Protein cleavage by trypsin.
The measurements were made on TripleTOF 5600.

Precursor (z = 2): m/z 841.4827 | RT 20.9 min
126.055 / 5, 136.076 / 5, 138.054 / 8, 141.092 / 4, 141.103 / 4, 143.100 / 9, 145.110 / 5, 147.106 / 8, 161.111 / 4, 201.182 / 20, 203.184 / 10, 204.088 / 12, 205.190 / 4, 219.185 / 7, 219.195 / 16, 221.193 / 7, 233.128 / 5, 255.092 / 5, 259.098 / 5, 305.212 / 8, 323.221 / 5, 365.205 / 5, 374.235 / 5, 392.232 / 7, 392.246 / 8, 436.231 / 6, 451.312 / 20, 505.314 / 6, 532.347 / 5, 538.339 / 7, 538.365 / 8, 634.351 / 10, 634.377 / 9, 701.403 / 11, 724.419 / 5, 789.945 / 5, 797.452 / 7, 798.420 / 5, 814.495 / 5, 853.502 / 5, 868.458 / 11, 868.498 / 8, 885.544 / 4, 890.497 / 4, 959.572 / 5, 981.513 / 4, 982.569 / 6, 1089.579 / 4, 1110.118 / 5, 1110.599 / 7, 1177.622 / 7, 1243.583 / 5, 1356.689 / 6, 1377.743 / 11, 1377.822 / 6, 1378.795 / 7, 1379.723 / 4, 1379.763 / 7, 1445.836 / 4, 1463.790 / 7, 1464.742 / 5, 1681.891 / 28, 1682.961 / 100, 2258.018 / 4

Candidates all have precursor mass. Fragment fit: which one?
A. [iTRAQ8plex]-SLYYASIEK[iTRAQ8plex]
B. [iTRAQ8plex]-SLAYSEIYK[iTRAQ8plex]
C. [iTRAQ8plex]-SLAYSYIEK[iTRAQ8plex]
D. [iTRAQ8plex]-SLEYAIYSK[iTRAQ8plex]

D.

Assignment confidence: very strong, 99%
Explained peaks: 136.076 -> immonium Y | 305.212 -> tag ion | 392.246 -> b1 | 451.312 -> y1 | 505.314 -> b2 | 538.339 -> y2 | 634.377 -> b3 | 701.403 -> y3 | 797.452 -> y4-17 | 814.495 -> y4 | 868.458 -> b5 | 868.498 -> y5-17 | 885.544 -> y5 | 1177.622 -> y7